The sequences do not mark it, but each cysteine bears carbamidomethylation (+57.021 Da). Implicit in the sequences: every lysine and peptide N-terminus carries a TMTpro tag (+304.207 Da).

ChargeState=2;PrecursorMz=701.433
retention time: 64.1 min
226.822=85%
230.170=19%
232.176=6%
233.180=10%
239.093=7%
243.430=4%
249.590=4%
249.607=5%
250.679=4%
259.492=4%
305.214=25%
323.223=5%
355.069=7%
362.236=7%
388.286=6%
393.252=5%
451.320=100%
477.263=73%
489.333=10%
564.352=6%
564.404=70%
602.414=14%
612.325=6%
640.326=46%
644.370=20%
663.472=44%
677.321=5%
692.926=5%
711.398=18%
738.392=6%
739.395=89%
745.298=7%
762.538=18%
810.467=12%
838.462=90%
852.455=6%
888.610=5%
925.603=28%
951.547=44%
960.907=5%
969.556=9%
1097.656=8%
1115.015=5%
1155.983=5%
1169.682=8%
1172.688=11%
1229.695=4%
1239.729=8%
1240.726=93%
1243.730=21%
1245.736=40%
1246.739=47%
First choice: GDYVVLK
Reliability: high
Mods: only the fixed ones
Chemical formula: C53[13C]14H110N10[15N]4O17
Share of listed intensity explained: 57%
Bond coverage: 6 of 6
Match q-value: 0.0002
Precursor neutral mass: 1400.851 Da
Assigned peaks:
451.32	y1
838.46	b5
739.40	b4
477.26	b2
564.40	y2
640.33	b3
951.55	b6
663.47	y3
925.60	y5
305.21	whole tag
711.40	a4
762.54	y4
810.47	a5
362.24	b1
612.33	a3
692.93	prec-NH3^2

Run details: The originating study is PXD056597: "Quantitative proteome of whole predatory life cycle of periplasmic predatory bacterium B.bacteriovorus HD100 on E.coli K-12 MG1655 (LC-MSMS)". The sample was prepared from Bdellovibrio bacteriovorus HD100. The sample: strain: HD100 and K-12 MG1655; material: cell pellet; genotype: wild type; medium: Ca/HEPES buffer. The enzyme used for digestion was trypsin. Source instrument: Orbitrap Fusion Lumos.